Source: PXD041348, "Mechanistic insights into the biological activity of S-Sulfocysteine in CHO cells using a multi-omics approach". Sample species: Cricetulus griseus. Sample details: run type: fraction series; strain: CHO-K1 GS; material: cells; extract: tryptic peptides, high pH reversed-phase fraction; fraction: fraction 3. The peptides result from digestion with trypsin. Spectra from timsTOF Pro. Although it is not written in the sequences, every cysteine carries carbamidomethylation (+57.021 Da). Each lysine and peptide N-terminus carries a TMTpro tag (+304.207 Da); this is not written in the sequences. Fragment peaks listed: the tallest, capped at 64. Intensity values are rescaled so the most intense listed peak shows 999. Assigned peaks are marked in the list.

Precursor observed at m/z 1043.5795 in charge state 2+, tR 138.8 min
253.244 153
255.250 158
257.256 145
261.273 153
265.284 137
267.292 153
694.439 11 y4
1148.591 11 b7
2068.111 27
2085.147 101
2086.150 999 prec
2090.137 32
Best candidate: ICLEDNVLMSGVK (prob. 60%) or none of these (prob. 40%)
Observed mass: 2085.144 Da